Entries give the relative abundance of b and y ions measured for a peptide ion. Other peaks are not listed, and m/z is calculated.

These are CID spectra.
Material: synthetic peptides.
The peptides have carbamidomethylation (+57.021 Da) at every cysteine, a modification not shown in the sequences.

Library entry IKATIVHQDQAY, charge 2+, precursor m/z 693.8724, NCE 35
[242.19, 3] "b2"
[313.22, 2] "b3"
[381.18, 3] "y3"
[414.27, 3] "b4"
[496.20, 3] "y4"
[503.79, 5] "b9^2"
[527.36, 8] "b5"
[537.76, 3] "y9^2"
[567.82, 24] "b10^2"
[573.28, 1] "y10^2"
[603.34, 100] "b11^2"
[624.26, 5] "y5"
[626.42, 16] "b6"
[637.33, 5] "y11^2"
[761.32, 28] "y6"
[763.48, 12] "b7"
[860.39, 18] "y7"
[891.54, 6] "b8"
[973.47, 6] "y8"
[1006.57, 11] "b9"
[1074.52, 7] "y9"
[1134.63, 3] "b10"
[1145.56, 22] "y10"
[1205.66, 1] "b11"

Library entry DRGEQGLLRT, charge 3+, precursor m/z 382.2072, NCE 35
[120.07, 1] "y1"
[195.13, 4] "y3^2"
[229.60, 1] "b4^2"
[251.67, 11] "y4^2"
[272.14, 2] "b2"
[276.17, 15] "y2"
[280.18, 12] "y5^2"
[293.63, 33] "b5^2"
[322.14, 13] "b6^2"
[344.21, 5] "y6^2"
[389.25, 100] "y3"
[435.23, 7] "b8^2"
[458.20, 13] "b4"
[502.33, 13] "y4"
[513.28, 12] "b9^2"
[559.36, 32] "y5"
[586.26, 9] "b5"
[643.28, 14] "b6"
[756.36, 2] "b7"

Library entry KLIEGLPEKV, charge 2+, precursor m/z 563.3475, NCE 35
[242.19, 7] "b2"
[246.18, 17] "y2"
[327.71, 2] "b6^2"
[355.27, 63] "b3"
[375.22, 2] "y3"
[376.24, 2] "b7^2"
[472.28, 69] "y4"
[484.31, 17] "b4"
[504.81, 3] "b9^2"
[541.33, 8] "b5"
[585.36, 5] "y5"
[642.38, 32] "y6"
[654.42, 100] "b6"
[751.47, 8] "b7"
[771.42, 30] "y7"
[880.51, 81] "b8"
[884.51, 51] "y8"
[997.59, 41] "y9"
[1008.61, 9] "b9"

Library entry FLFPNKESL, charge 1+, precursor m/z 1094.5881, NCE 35
[476.27, 7] "y4"
[590.31, 4] "y5"
[619.32, 2] "b5"
[687.37, 100] "y6"
[747.42, 11] "b6"
[834.44, 68] "y7"
[876.46, 48] "b7"
[947.52, 2] "y8"
[963.49, 54] "b8"

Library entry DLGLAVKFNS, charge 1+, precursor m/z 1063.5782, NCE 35
[367.16, 3] "y3"
[399.22, 5] "b4"
[470.26, 24] "b5"
[495.26, 48] "y4"
[569.33, 46] "b6"
[594.32, 23] "y5"
[665.36, 15] "y6"
[697.42, 10] "b7"
[778.45, 4] "y7"
[835.47, 18] "y8"
[844.49, 100] "b8"
[948.55, 49] "y9"
[958.54, 83] "b9"

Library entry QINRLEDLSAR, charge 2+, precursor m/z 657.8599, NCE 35
[246.16, 1] "y2"
[333.19, 2] "y3"
[446.27, 100] "y4"
[512.29, 2] "b4"
[561.30, 10] "y5"
[593.83, 2] "y10^2"
[625.38, 4] "b5"
[690.34, 4] "y6"
[754.42, 8] "b6"
[803.43, 5] "y7"
[869.45, 89] "b7"
[982.53, 3] "b8"
[1069.56, 2] "b9"
[1140.60, 5] "b10"

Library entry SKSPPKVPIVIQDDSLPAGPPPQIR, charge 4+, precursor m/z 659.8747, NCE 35
[305.69, 2] "y5^2"
[354.21, 20] "y6^2"
[382.72, 5] "y7^2"
[466.77, 44] "y9^2"
[467.79, 29] "b9^2"
[513.31, 3] "y4"
[517.32, 1] "b10^2"
[523.31, 1] "y10^2"
[568.99, 2] "b16^3"
[573.87, 2] "b11^2"
[601.34, 10] "b17^3"
[610.37, 7] "y5"
[625.37, 10] "b6"
[637.90, 6] "b12^2"
[644.03, 39] "b19^3"
[676.38, 2] "b20^3"
[707.42, 31] "y6"
[708.73, 12] "b21^3"
[752.92, 1] "b14^2"
[764.44, 12] "y7"
[796.44, 8] "b15^2"
[835.48, 4] "y8"
[852.98, 100] "b16^2"
[932.53, 7] "y9"
[937.03, 9] "b18^2"
[965.54, 29] "b19^2"

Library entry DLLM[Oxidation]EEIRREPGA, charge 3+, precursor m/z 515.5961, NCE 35
[229.12, 12] "b2"
[342.20, 3] "b3"
[343.19, 2] "y6^2"
[399.73, 4] "y7^2"
[464.25, 3] "y8^2"
[489.24, 2] "b4"
[529.27, 15] "y5"
[602.29, 32] "y10^2"
[651.33, 3] "b10^2"
[658.84, 100] "y11^2"
[728.37, 2] "b12^2"

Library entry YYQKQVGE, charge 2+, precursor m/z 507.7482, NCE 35
[148.06, 3] "y1"
[205.08, 34] "y2"
[304.15, 9] "y3"
[327.13, 46] "b2"
[344.68, 4] "y6^2"
[405.71, 3] "b6^2"
[426.22, 11] "y7^2"
[432.21, 4] "y4"
[434.22, 10] "b7^2"
[455.19, 18] "b3"
[560.30, 45] "y5"
[583.29, 4] "b4"
[688.36, 100] "y6"
[711.35, 13] "b5"
[810.41, 68] "b6"
[851.43, 6] "y7"
[867.44, 17] "b7"

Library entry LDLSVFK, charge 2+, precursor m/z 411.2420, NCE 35
[147.11, 3] "y1"
[229.12, 43] "b2"
[294.18, 6] "y2"
[342.20, 6] "b3"
[393.25, 11] "y3"
[429.23, 1] "b4"
[480.28, 25] "y4"
[528.30, 2] "b5"
[593.37, 100] "y5"
[675.37, 1] "b6"
[708.39, 30] "y6"

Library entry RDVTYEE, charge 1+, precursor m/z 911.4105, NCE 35
[272.14, 4] "b2"
[371.20, 1] "b3"
[440.17, 2] "y3"
[472.25, 4] "b4"
[635.31, 14] "b5"
[764.36, 100] "b6"

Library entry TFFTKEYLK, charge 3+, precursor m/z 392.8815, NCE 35
[249.12, 11] "b2"
[464.76, 100] "y7^2"
[538.29, 18] "y8^2"
[552.30, 2] "y4"

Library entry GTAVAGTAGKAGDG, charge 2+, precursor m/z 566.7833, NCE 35
[191.07, 5] "y2"
[230.11, 5] "b3"
[248.09, 5] "y3"
[319.12, 13] "y4"
[329.18, 13] "b4"
[400.22, 28] "b5"
[402.70, 4] "y10^2"
[443.24, 7] "b11^2"
[447.22, 35] "y5"
[452.23, 5] "y11^2"
[457.24, 18] "b6"
[471.75, 12] "b12^2"
[487.75, 18] "y12^2"
[504.24, 100] "y6"
[529.27, 98] "b13^2"
[538.27, 15] "y13^2"
[558.29, 92] "b7"
[575.28, 34] "y7"
[629.33, 41] "b8"
[676.33, 41] "y8"
[686.35, 16] "b9"
[733.35, 67] "y9"
[804.38, 42] "y10"
[814.44, 28] "b10"
[885.48, 21] "b11"
[903.45, 6] "y11"
[942.50, 26] "b12"
[974.49, 2] "y12"